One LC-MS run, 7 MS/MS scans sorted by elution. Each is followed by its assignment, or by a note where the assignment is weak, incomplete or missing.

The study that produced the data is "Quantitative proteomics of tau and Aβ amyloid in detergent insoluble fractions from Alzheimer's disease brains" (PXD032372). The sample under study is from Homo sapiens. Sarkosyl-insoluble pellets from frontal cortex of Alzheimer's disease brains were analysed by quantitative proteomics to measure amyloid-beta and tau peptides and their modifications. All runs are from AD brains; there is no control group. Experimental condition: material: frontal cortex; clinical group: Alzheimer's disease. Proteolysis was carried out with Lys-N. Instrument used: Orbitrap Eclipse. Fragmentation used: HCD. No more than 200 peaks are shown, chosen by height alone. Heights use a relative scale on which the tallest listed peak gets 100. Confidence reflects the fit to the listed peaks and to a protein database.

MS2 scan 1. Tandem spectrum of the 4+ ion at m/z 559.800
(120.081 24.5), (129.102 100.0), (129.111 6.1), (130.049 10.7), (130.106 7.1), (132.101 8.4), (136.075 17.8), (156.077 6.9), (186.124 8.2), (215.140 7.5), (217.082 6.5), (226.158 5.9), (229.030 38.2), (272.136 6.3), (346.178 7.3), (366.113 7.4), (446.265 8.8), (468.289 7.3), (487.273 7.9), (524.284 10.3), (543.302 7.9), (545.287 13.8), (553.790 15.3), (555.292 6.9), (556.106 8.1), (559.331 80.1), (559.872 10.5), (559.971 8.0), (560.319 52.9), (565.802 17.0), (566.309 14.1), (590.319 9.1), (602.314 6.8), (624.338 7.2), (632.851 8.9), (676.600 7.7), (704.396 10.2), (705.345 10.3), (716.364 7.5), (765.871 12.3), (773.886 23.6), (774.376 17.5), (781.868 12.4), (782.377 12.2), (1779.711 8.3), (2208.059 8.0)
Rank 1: KIRYESLTDPSKLDSGK[+57.0215]EL, outside chance; else KIRYESLTDPSKLDSGKE[+57.0215]L, outside chance
Peaks accounted for (top candidate): 129.11 is R immonium | 132.10 is y1 | 136.08 is Y immonium | 446.27 is y3 | 487.27 is b8-H2O²⁺ | 545.29 is b9-NH3²⁺ | 553.79 is b9²⁺ | 555.29 is parent-H2O⁴⁺ | 565.80 is y10²⁺ | 590.32 is y5 | 602.31 is b10²⁺ | 705.35 is y6 | 773.89 is y14²⁺

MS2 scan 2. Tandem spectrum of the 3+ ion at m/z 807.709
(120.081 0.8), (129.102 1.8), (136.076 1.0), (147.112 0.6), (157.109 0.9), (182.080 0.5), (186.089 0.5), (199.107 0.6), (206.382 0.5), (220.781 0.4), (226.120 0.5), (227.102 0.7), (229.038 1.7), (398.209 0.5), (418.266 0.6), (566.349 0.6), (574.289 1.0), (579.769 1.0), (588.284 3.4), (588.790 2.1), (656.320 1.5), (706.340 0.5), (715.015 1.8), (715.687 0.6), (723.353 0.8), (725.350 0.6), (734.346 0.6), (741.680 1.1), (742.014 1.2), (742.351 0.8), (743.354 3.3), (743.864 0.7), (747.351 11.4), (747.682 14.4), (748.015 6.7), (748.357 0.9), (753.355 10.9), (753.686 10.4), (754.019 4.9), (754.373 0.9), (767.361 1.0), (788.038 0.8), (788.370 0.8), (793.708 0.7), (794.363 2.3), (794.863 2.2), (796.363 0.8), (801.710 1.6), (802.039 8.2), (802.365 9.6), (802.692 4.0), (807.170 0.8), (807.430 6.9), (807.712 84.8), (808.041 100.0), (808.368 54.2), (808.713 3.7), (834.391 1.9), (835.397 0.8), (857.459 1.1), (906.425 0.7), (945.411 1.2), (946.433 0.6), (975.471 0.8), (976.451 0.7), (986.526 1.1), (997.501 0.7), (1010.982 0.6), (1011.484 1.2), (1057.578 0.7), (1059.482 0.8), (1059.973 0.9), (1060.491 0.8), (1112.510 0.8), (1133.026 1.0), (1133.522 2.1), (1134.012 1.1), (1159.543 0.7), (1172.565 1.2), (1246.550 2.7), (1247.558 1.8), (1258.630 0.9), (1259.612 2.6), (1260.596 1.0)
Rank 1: RFSWGAEGQRPGFGYGGRASDY, probable
Peaks accounted for: 120.08 is F immonium | 136.08 is Y immonium | 182.08 is y1 | 579.77 is b10-NH3²⁺ | 588.28 is b10²⁺ | 588.79 is b10²⁺ iso1 | 656.32 is b12-H2O²⁺ | 767.36 is b14²⁺ | 794.36 is y15²⁺ | 794.86 is y15²⁺ iso1 | 801.71 is parent-H2O³⁺ | 802.04 is parent-NH3³⁺ | 807.71 is parent³⁺ | 808.04 is parent³⁺ iso1 | 808.37 is parent³⁺ iso2 | 834.39 is b7 | 835.40 is b7 iso1 | 945.41 is y9 | 975.47 is b18-NH3²⁺ | 1010.98 is b19-NH3²⁺ | 1011.48 is b19-NH3²⁺ iso1 | 1059.48 is y20²⁺ | 1133.03 is y21²⁺ | 1133.52 is y21²⁺ iso1 | 1246.55 is y12 | 1247.56 is y12 iso1

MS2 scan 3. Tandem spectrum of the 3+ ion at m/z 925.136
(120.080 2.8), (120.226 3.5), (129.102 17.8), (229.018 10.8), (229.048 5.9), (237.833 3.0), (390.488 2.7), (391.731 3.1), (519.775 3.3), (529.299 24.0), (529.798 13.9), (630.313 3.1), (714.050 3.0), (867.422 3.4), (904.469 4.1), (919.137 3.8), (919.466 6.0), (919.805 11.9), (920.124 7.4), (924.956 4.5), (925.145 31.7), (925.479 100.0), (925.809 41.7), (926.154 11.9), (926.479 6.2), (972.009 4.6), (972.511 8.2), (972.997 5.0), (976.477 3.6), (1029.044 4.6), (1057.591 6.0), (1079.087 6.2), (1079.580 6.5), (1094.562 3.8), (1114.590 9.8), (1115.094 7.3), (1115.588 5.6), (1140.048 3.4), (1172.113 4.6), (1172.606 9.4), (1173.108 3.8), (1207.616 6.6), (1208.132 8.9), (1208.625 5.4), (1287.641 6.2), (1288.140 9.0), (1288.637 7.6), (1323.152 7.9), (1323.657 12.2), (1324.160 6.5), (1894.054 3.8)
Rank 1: KAC[+57.0215]ADATLSQITNNIDPVGRIQMRT, probable
Peaks accounted for: 529.30 is y9²⁺ | 529.80 is y9²⁺ iso1 | 919.14 is parent-H2O³⁺ | 919.47 is parent-H2O³⁺ iso1 | 919.81 is parent-H2O³⁺ iso2 | 925.15 is parent³⁺ | 925.48 is parent³⁺ iso1 | 925.81 is parent³⁺ iso2 | 972.01 is y17²⁺ | 972.51 is y17²⁺ iso1 | 976.48 is b19-H2O²⁺ | 1057.59 is y9 | 1079.09 is y19²⁺ | 1079.58 is y19²⁺ iso1 | 1114.59 is y20²⁺ | 1115.09 is y20²⁺ iso1 | 1115.59 is y20²⁺ iso2 | 1172.11 is y21²⁺ | 1172.61 is y10 | 1207.62 is y22²⁺ | 1287.64 is y23²⁺ | 1288.14 is y23²⁺ iso1 | 1288.64 is y23²⁺ iso2 | 1323.15 is y24²⁺ | 1323.66 is y24²⁺ iso1 | 1324.16 is y24²⁺ iso2

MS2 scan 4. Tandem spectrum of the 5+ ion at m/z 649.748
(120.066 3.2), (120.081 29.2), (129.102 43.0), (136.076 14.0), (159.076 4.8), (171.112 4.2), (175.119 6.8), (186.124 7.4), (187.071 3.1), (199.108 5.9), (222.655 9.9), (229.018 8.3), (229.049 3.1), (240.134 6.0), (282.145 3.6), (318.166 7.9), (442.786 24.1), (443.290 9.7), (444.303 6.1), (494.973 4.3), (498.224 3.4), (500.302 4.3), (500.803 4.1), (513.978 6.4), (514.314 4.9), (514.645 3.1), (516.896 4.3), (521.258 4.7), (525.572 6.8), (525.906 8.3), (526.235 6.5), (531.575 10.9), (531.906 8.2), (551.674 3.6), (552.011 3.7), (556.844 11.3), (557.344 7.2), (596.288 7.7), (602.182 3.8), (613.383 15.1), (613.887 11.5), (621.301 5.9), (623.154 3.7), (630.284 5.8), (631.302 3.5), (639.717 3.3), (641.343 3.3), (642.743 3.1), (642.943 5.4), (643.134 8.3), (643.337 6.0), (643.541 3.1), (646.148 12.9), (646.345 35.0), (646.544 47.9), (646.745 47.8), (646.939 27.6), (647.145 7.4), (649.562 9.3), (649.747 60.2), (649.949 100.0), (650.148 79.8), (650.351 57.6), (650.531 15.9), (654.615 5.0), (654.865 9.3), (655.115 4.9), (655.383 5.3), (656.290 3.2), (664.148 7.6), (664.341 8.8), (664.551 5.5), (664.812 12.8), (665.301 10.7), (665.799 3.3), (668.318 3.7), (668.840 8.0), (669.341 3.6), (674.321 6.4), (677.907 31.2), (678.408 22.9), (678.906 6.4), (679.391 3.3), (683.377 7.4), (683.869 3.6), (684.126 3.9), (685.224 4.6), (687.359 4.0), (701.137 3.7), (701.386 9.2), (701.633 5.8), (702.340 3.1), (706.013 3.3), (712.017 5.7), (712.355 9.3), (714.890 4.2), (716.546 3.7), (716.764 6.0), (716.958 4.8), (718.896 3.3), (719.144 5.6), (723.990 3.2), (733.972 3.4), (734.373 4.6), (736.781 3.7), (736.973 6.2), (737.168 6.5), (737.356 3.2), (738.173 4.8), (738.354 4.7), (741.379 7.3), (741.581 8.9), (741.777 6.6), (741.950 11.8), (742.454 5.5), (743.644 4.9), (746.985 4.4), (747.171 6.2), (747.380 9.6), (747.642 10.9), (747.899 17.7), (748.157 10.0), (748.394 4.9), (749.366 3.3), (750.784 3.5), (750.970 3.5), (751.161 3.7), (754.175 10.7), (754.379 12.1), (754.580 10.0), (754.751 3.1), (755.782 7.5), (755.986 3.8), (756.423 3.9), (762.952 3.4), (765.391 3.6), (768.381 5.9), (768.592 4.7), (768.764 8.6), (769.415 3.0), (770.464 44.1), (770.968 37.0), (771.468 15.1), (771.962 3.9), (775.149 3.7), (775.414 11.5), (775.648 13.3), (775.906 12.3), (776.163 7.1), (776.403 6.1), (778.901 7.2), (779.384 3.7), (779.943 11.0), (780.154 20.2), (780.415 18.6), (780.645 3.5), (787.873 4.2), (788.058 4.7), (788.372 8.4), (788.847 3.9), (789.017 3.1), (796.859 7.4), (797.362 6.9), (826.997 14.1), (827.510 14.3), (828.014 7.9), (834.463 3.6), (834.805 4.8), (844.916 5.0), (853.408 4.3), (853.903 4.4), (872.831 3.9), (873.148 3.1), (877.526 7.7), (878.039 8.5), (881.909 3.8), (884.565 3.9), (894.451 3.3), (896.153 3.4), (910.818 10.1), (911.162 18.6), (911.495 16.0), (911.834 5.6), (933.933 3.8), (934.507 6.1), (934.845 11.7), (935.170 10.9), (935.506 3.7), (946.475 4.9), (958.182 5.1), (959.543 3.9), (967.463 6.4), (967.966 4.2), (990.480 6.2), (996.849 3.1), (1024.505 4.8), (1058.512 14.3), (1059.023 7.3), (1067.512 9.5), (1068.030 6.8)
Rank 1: KEDAAN[+0.9840]NYARGHYTIGKEIIDLVLDRIR, favoured; else KEDAANN[+0.9840]YARGHYTIGKEIIDLVLDRIR, outside chance
Peaks accounted for (top candidate): 136.08 is Y immonium | 175.12 is y1 | 222.66 is y3²⁺ | 240.13 is b2-H2O | 442.79 is y7²⁺ | 443.29 is y7²⁺ iso1 | 444.30 is y3 | 494.97 is y12³⁺ | 498.22 is b5-NH3 | 500.30 is y8²⁺ | 500.80 is y8²⁺ iso1 | 513.98 is y13³⁺ | 514.31 is y13³⁺ iso1 | 514.65 is y13³⁺ iso2 | 531.58 is b14³⁺ | 531.91 is b14³⁺ iso1 | 551.67 is y14³⁺ | 552.01 is y14³⁺ iso1 | 556.84 is y9²⁺ | 557.34 is y9²⁺ iso1 | 613.38 is y10²⁺ | 613.89 is y10²⁺ iso1 | 639.72 is y16³⁺ | 646.15 is parent-H2O⁵⁺ | 646.35 is parent-NH3⁵⁺ | 646.54 is parent-NH3⁵⁺ iso1 | 646.75 is parent-NH3⁵⁺ iso2 | 649.75 is parent⁵⁺ | 649.95 is parent⁵⁺ iso1 | 650.15 is parent⁵⁺ iso2 | 650.35 is parent⁵⁺ iso3 | 655.38 is y5-NH3 | 656.29 is b12-NH3²⁺ | 664.81 is b12²⁺ | 677.91 is y11²⁺ | 678.41 is y11²⁺ iso1 | 678.91 is y11²⁺ iso2 | 741.95 is y12²⁺ | 742.45 is y12²⁺ iso1 | 749.37 is b20³⁺ | 770.46 is y13²⁺ | 770.97 is y13²⁺ iso1 | 771.47 is y13²⁺ iso2 | 796.86 is b14²⁺ | 797.36 is b14²⁺ iso1 | 827.00 is y14²⁺ | 834.46 is y21³⁺ | 834.81 is y21³⁺ iso1 | 853.41 is b15²⁺ | 853.90 is b15²⁺ iso1 | 877.53 is y15²⁺ | 881.91 is b16²⁺ | 884.57 is y7 | 910.82 is y23³⁺ | 934.51 is y24³⁺ | 934.85 is y24³⁺ iso1 | 958.18 is y25³⁺ | 1058.51 is b19-NH3²⁺

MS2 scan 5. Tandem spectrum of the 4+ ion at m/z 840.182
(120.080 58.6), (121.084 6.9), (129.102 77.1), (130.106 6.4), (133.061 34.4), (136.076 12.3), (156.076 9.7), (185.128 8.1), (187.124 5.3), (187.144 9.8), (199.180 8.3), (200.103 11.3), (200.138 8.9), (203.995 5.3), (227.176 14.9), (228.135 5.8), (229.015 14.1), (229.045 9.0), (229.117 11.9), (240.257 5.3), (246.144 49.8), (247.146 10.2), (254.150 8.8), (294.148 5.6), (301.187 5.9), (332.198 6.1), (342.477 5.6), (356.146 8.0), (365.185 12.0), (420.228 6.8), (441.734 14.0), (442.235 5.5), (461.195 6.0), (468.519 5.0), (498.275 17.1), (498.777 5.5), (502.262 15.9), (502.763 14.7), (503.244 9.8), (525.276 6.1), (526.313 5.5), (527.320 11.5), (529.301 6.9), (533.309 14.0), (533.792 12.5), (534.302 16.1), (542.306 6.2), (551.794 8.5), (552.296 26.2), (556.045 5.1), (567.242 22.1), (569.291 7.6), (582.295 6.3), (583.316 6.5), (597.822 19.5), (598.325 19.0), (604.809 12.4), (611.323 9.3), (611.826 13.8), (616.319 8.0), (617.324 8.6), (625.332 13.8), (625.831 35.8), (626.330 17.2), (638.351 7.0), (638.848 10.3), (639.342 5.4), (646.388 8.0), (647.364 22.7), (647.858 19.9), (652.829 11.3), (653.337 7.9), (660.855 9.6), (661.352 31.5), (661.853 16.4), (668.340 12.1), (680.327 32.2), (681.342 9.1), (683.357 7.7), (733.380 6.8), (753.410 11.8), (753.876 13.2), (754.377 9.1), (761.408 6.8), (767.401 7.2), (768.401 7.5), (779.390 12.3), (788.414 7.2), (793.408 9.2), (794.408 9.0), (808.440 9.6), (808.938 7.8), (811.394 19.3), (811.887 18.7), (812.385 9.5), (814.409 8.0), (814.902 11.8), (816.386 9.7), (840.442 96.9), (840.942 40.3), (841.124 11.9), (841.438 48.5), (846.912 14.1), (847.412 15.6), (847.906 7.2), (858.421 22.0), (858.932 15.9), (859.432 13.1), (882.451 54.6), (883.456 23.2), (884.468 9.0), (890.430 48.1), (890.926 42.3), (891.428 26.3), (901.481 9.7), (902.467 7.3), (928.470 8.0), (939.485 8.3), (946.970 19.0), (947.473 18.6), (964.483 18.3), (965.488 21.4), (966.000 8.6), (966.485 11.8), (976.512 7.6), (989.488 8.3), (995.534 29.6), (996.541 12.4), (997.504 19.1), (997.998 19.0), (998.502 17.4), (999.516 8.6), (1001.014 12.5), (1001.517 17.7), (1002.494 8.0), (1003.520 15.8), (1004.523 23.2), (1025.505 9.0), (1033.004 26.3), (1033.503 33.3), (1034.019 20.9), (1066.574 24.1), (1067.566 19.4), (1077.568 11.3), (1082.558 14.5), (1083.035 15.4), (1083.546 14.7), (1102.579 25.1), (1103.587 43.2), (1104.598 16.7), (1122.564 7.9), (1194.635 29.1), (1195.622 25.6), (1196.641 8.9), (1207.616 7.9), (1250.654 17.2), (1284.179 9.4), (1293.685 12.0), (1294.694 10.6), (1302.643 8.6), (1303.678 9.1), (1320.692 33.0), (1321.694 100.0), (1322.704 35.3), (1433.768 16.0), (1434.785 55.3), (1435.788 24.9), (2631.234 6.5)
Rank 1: KPVTTPEEIAQVATISAN[+0.9840]GDKEIGNIISDAM[+15.9949]K, secure
Peaks accounted for: 129.10 is y1-H2O | 130.11 is y1-H2O iso1 | 294.15 is y2 | 301.19 is y3-CH4SO | 356.15 is internal-PEE | 365.19 is y3 | 441.73 is b8²⁺ | 442.24 is b8²⁺ iso1 | 498.28 is b9²⁺ | 498.78 is b9²⁺ iso1 | 503.24 is y5-CH4SO | 525.28 is b10-NH3²⁺ | 527.32 is b5 | 533.79 is b10²⁺ | 567.24 is y5 | 597.82 is b11²⁺ | 598.33 is b11²⁺ iso1 | 638.35 is b12-H2O²⁺ | 638.85 is b12-NH3²⁺ | 647.36 is b12²⁺ | 680.33 is y6 | 753.41 is b7 | 753.88 is y14²⁺ | 754.38 is y14²⁺ iso1 | 779.39 is y15-CH4SO²⁺ | 793.41 is y7 | 794.41 is y7 iso1 | 811.39 is y15²⁺ | 846.91 is y16²⁺ | 847.41 is y16²⁺ iso1 | 847.91 is y16²⁺ iso2 | 858.42 is y17-CH4SO²⁺ | 882.45 is b8 | 883.46 is b8 iso1 | 890.43 is y17²⁺ | 890.93 is y17²⁺ iso1 | 891.43 is y17²⁺ iso2 | 946.97 is y18²⁺ | 947.47 is y18²⁺ iso1 | 964.48 is y9 | 965.49 is y19-CH4SO²⁺ | 995.53 is b9 | 996.54 is b9 iso1 | 997.50 is y19²⁺ | 998.00 is y19²⁺ iso1 | 998.50 is y19²⁺ iso2 | 1001.01 is y20-CH4SO²⁺ | 1001.52 is y20-CH4SO²⁺ iso1 | 1003.52 is b20-H2O²⁺ | 1033.00 is y20²⁺ | 1033.50 is y20²⁺ iso1 | 1066.57 is b10 | 1077.57 is y10 | 1082.56 is y21²⁺ | 1194.64 is b11 | 1293.69 is b12 | 1294.69 is b12 iso1

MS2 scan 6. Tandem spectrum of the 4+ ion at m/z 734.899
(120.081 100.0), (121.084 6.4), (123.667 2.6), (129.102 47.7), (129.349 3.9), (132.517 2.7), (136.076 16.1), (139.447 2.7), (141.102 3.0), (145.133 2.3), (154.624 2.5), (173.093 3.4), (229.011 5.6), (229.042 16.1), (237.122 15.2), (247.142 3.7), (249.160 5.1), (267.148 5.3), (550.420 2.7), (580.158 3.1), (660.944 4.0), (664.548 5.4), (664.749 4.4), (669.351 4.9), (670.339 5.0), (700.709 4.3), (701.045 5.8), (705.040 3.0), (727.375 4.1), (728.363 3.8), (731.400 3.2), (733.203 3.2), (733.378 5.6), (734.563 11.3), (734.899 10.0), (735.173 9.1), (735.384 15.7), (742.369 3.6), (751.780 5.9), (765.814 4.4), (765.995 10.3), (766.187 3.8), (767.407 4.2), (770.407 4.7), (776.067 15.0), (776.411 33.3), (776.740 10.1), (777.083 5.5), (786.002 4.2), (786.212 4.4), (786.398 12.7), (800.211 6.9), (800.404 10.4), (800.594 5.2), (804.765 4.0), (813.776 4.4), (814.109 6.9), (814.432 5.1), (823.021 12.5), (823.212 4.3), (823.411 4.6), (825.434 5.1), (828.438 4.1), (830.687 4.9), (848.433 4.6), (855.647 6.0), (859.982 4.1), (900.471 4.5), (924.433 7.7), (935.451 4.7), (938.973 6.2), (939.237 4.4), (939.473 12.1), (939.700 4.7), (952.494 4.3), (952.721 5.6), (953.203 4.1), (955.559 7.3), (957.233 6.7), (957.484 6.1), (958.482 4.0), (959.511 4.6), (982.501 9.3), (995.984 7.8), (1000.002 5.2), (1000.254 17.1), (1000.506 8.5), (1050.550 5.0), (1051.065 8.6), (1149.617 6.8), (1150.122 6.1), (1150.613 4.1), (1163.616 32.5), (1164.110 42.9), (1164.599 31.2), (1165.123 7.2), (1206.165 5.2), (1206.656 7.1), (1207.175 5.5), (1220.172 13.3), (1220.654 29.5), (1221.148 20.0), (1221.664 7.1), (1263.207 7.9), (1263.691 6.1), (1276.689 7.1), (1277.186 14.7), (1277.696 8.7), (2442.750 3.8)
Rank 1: KKYLYEIARRHPYFYAPELLFFA with an M+1 precursor, probable
Peaks accounted for: 120.08 is F immonium | 121.08 is F immonium iso1 | 129.10 is b2²⁺ | 136.08 is Y immonium | 237.12 is y2 | 700.71 is b16³⁺ | 701.05 is b16³⁺ iso1 | 776.07 is b18³⁺ | 813.78 is b19³⁺ | 814.11 is b19³⁺ iso1 | 825.43 is b6 | 859.98 is b13²⁺ | 900.47 is b21³⁺ | 1050.55 is b16²⁺ | 1163.62 is b18²⁺ | 1164.11 is b18²⁺ iso1 | 1220.17 is b19²⁺ | 1276.69 is b20²⁺ | 1277.19 is b20²⁺ iso1 | 1277.70 is b20²⁺ iso2

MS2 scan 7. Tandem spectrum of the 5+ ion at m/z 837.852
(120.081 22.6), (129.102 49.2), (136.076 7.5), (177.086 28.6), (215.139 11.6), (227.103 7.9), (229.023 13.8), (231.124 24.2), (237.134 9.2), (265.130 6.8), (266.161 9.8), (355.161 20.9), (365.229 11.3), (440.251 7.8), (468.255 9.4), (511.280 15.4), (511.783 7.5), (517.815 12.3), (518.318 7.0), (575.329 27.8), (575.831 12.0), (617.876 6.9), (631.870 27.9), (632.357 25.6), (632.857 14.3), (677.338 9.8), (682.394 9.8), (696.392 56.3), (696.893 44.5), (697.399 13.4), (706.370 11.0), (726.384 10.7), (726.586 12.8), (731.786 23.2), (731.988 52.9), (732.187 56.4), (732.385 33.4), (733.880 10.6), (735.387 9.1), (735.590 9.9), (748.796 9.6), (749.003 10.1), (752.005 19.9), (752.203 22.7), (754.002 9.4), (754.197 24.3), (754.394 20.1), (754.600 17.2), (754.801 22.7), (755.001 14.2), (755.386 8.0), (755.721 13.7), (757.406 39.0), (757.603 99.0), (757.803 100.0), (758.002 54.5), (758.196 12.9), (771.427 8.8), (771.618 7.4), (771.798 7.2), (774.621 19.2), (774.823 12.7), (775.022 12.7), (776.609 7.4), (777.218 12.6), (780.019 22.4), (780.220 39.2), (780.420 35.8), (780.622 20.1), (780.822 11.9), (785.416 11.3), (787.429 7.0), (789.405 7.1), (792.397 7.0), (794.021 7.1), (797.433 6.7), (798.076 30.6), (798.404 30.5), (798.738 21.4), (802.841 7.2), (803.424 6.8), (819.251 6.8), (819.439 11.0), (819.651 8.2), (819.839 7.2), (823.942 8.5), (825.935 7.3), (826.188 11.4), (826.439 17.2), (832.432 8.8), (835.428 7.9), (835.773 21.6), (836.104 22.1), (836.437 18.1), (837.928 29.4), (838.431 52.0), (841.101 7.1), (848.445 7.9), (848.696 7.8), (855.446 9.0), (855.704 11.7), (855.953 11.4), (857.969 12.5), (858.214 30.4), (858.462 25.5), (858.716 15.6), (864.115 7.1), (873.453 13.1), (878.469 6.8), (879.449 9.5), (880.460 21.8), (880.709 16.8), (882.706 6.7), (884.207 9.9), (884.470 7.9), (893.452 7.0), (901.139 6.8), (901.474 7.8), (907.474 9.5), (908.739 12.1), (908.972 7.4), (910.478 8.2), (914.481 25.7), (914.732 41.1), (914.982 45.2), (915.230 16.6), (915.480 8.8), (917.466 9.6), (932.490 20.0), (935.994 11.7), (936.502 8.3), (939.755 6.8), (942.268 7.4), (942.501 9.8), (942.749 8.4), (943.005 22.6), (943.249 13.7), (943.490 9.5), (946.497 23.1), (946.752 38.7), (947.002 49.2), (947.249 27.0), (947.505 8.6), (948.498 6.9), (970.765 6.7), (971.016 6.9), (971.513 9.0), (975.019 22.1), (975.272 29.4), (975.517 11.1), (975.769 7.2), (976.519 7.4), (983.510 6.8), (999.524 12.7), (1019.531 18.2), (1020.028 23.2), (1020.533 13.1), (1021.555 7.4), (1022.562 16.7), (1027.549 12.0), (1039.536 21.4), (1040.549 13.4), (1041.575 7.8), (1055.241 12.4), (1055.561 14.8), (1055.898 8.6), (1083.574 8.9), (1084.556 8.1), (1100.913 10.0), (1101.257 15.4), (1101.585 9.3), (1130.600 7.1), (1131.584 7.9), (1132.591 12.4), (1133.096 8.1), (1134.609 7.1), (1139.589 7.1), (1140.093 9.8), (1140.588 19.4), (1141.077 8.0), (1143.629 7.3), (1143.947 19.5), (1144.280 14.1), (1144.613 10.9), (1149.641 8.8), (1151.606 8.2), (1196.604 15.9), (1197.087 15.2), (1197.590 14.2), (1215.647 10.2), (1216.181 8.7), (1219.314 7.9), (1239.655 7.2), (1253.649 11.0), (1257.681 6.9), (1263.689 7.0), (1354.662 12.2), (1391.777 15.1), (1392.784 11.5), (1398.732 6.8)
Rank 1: KHVPRAVFVDLEPTVIDEIRN[+0.9840]GPYRQLFHPEQLITG, uncertain; else KHVPRAVFVDLEPTVIDEIRNGPYRQLFHPEQLITG with an M+1 precursor, outside chance
Peaks accounted for (top candidate): 120.08 is F immonium | 136.08 is Y immonium | 177.09 is y2 | 266.16 is b2 | 365.23 is b3 | 517.82 is b9²⁺ | 518.32 is b9²⁺ iso1 | 575.33 is b10²⁺ | 575.83 is b10²⁺ iso1 | 631.87 is b11²⁺ | 696.39 is b12²⁺ | 696.89 is b12²⁺ iso1 | 697.40 is b12²⁺ iso2 | 757.41 is y7 | 1149.64 is b10 | 1215.65 is b21²⁺ | 1391.78 is b12 | 1392.78 is b12 iso1